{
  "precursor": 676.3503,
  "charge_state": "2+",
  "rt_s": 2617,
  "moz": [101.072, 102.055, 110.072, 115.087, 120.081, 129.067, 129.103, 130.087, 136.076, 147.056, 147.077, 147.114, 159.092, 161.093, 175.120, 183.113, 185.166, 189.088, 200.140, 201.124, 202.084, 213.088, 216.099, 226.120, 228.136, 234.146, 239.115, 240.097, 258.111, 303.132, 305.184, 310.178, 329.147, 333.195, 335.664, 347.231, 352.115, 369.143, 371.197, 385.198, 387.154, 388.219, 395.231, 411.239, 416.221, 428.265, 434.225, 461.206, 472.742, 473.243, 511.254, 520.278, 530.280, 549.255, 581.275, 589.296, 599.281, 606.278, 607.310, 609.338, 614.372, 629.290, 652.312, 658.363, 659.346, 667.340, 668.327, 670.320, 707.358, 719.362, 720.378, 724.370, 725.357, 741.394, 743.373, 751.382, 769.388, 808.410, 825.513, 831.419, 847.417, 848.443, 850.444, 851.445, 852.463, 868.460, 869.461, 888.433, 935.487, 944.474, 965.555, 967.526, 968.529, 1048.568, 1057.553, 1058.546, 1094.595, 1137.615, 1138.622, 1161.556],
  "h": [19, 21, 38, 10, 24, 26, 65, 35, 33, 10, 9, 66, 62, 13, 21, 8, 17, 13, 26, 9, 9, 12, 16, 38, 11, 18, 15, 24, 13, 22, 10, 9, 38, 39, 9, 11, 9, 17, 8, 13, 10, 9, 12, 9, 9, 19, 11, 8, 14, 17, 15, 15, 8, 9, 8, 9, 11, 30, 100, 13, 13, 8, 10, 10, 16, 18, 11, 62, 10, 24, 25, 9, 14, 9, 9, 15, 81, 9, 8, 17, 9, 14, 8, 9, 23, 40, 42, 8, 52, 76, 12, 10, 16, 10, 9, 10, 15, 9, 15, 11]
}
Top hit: EQEIKDYLWK (prob. 0.99)
Precursor mass error: +3.0 ppm
Share of listed intensity explained: 27%
Cleavages seen: 7 of 9
Species: Saccharomyces cerevisiae
Measured neutral mass: 1350.686 Da
Residues whose order the peaks leave open: E1-Q2, Y7-L8
Fragment matches:
- 147.114: y1
- 333.195: y2
- 609.338: y4
- 724.370: y5
- 852.463: y6
- 965.555: y7
- 1094.595: y8
- 258.111: b2
- 387.154: b3
- 129.103: y1-H2O
- 130.087: y1-NH3
- 240.097: b2-H2O
- 369.143: b3-H2O
- 725.357: b6-H2O
- 102.055: a1
- 667.340: precursor-H2O^2
- 371.197: internal QEI
- 520.278: internal IKDY
- 101.072: imm(Q)
- 136.076: imm(Y)
- 159.092: imm(W)
Another precursor seems to contribute: THTSTAAVVVLPQIGDESAK/3 at m/z 675.36, with b2 239.115, y3 305.184, y4 434.225, y5 549.255, b6 599.281, y6 606.278, b7 670.320, y7 719.362, b8 769.388, y8 847.417, b9 868.460, y9 944.474, b10 967.526, y10 1057.553

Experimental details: The sample originates from Saccharomyces cerevisiae. Cleavage enzyme: trypsin. Fragmentation mode: HCD.